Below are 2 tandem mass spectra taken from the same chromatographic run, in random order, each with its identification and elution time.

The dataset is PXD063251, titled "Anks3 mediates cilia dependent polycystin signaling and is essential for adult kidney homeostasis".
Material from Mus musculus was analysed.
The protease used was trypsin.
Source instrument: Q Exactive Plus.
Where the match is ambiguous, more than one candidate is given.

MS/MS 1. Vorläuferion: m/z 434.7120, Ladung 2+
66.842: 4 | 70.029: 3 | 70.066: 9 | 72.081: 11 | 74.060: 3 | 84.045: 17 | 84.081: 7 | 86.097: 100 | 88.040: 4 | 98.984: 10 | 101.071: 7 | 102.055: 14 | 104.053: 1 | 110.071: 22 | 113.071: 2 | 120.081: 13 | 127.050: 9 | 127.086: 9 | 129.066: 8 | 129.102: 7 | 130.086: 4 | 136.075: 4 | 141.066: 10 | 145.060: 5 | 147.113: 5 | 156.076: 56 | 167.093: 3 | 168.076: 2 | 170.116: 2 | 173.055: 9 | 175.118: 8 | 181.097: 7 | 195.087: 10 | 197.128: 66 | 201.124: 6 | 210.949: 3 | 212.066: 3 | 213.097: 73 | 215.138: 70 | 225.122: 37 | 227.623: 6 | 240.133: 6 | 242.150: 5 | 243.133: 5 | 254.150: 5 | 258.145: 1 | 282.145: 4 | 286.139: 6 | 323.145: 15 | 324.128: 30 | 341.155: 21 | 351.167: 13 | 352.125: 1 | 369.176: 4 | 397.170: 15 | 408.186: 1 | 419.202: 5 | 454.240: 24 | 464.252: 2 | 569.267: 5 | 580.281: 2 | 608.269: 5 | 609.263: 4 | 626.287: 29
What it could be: {"ELGDIQGH": 0.99}
Annotation: {"84.045": "imm. E-H2O", "86.097": "imm. L/I", "88.040": "imm. D", "101.071": "imm. Q", "102.055": "a1", "110.071": "imm. H", "145.060": "int(GD-CO)", "156.076": "y1", "173.055": "int(GD)", "195.087": "y2-H2O", "213.097": "y2", "215.138": "a2", "225.122": "b2-H2O", "227.623": "y4++", "242.150": "int(IQ)", "243.133": "b2", "282.145": "b3-H2O", "286.139": "int(LGD)", "323.145": "y3-H2O", "324.128": "y3-NH3", "341.155": "y3", "397.170": "b4-H2O", "454.240": "y4", "569.267": "y5", "609.263": "y6-NH3", "626.287": "y6"}
RT: 40.9 min

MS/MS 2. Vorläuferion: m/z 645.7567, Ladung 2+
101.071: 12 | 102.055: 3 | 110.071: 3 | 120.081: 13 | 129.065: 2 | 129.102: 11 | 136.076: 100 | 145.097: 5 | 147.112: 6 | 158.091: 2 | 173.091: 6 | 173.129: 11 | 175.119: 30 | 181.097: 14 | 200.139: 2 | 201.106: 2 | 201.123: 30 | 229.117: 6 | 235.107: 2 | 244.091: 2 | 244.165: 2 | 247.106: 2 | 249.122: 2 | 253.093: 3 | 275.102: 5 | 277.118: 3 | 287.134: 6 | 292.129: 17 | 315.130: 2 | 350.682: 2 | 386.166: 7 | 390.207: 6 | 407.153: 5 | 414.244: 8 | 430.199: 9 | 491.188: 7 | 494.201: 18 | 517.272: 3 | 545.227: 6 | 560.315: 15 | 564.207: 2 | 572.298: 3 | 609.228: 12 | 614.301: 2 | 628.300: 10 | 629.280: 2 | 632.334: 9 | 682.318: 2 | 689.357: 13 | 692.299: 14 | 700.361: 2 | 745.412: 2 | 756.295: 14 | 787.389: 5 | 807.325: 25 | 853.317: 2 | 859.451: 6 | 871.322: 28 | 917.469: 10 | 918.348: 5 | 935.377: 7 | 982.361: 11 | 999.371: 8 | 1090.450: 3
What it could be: {"GAYQDFN[+0.9840]GM[+15.9949]DR": 0.99}
Annotation: {"101.071": "a2", "120.081": "imm. F", "129.065": "b2", "136.076": "imm. Y", "158.091": "y1-NH3", "175.119": "y1", "235.107": "int(AY)", "244.091": "int(QD)", "292.129": "b3", "407.153": "int(YQD)", "491.188": "y8-H2O++", "494.201": "y4", "545.227": "y5-CH4SO", "609.228": "y5", "692.299": "y6-CH4SO", "756.295": "y6", "807.325": "y7-CH4SO", "853.317": "y7-H2O", "871.322": "y7", "935.377": "y8-CH4SO", "982.361": "y8-NH3"}
RT: 49.0 min